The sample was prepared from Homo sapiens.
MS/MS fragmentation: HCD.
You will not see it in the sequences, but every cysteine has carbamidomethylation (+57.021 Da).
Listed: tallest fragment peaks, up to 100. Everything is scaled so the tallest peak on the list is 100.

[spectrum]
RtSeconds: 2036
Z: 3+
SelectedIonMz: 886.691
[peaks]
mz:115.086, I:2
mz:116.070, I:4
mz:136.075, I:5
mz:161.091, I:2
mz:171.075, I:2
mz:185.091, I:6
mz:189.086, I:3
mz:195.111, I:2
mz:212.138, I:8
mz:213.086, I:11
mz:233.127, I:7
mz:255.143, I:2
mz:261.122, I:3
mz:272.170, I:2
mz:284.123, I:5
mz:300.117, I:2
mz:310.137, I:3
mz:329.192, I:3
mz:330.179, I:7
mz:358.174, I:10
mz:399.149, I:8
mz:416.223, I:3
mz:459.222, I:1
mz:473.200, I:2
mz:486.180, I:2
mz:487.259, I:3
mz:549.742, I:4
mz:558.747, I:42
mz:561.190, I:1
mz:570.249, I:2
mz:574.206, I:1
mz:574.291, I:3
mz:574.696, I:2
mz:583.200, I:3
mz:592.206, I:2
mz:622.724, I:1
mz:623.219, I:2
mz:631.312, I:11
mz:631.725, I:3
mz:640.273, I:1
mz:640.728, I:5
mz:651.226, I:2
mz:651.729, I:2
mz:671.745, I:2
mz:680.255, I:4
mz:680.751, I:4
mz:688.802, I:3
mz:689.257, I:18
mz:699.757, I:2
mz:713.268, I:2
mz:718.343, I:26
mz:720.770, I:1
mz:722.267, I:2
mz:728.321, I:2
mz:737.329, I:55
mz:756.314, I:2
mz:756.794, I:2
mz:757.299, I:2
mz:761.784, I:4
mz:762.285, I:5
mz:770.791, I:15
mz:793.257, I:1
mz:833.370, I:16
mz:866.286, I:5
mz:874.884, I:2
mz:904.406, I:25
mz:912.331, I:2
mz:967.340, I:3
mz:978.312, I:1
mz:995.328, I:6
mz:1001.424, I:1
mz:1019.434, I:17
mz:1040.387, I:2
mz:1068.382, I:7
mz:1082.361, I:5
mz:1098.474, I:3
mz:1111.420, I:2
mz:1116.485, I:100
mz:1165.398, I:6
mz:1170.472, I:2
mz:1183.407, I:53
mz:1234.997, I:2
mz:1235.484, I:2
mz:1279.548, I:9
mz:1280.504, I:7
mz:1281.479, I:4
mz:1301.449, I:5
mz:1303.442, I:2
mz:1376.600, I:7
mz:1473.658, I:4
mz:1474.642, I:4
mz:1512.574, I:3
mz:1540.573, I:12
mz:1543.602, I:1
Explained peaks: 136.075 immonium Y | 161.091 int(TS-CO) | 171.075 int(TS-H2O) | 185.091 int(DP-CO) | 189.086 int(TS) | 195.111 int(PP) | 213.086 int(DP) | 233.127 int(PY-CO) | 255.143 y2-NH3 | 261.122 int(PY) | 272.170 y2 | 284.123 int(PDA) | 310.137 int(DPP) | 329.192 y3 | 358.174 int(PPY) | 399.149 int(PDAD) | 416.223 y4 | 473.200 int(DPPY) | 486.180 int(PDADS) | 487.259 y5 | 549.742 y12-H2O^2 | 558.747 y12^2 | 570.249 int(PPYPD) | 574.291 y6 | 631.312 y7 | 640.273 y13^2 | 688.802 y14^2 | 718.343 y8 | 728.321 y15-H2O^2 | 737.329 y15^2 | 833.370 y9 | 904.406 y10 | 1001.424 y11-H2O | 1019.434 y11 | 1098.474 y12-H2O | 1116.485 y12 | 1279.548 y13 | 1376.600 y14 | 1473.658 y15
Plausible peptides:
1. RTSECCFQDPPYPDADSGSASGPR at M+1 | weak
2. RTSECCFQ[+0.9840]DPPYPDADSGSASGPR | very weak
Protein: Interleukin-12 receptor subunit beta-1 (IL12RB1, P42701)
Organism: Homo sapiens
Precursor neutral mass: 2657.051 Da (M+1 peak)